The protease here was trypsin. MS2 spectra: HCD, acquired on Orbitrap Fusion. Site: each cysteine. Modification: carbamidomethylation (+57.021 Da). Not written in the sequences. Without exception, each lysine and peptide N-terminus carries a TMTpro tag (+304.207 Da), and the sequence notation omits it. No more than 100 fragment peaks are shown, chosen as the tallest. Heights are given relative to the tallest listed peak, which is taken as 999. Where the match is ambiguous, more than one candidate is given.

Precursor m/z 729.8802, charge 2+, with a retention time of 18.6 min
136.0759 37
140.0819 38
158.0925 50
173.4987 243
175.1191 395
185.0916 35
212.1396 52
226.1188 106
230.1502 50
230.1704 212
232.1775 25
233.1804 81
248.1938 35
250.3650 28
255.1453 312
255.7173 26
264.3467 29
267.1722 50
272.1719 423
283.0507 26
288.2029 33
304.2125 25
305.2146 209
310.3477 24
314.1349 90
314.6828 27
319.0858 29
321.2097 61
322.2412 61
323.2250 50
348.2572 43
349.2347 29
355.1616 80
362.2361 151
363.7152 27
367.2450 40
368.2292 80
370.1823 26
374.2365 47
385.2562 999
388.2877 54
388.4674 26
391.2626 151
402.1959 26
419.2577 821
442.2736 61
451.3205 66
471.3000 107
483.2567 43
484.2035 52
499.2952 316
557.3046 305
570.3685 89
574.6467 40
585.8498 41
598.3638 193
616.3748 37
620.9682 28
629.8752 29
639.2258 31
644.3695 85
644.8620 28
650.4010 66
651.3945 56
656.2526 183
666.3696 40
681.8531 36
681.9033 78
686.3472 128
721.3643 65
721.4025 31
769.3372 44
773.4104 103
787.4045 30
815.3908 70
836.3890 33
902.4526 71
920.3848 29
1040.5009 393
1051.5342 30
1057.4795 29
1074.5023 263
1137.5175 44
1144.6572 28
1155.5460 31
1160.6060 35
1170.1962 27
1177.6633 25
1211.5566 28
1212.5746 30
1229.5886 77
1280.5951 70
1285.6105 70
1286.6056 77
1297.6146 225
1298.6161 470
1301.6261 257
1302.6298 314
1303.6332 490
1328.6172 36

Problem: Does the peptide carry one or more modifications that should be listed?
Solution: No modifications to list.

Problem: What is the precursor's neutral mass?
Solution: 1457.746 Da, calculated as (m/z − 1.00728) × 2.

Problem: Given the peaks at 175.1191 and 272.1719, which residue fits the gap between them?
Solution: They sit 97.0528 apart, and that matches proline (P) (residue mass 97.0528).

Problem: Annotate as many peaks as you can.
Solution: {"175.1191": "y1 +R", "272.1719": "y2 +P", "385.2562": "y3 +I", "557.3046": "y5 +GD", "686.3472": "y6 +E", "815.3908": "y7 +E", "1040.5009": "y9 +PQ", "419.2577": "b1 +N", "644.3695": "b3 +PQ", "773.4104": "b4 +E", "902.4526": "b5 +E", "1074.5023": "b7 +GD", "158.0925": "y1-NH3", "255.1453": "y2-NH3", "367.2450": "y3-H2O", "368.2292": "y3-NH3", "483.2567": "y4-NH3", "1057.4795": "b7-NH3", "391.2626": "a1", "616.3748": "a3", "721.3643": "p-NH3^2", "226.1188": "internal PQ", "355.1616": "internal PQE", "484.2035": "internal PQEE", "656.2526": "internal PQEEGD", "305.2146": "tag ion"}

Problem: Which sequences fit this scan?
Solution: {"NPQEEGDIPR": "very high, 99%"}

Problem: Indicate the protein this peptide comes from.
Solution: Protein phosphatase 1, regulatory subunit 3F (Ppp1r3f, A0A8I6AHW4), residues 387 to 396 (not unique: other genes encoding it, 1).

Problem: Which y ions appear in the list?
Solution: y1, y2, y3, y5, y6, y7 and y9.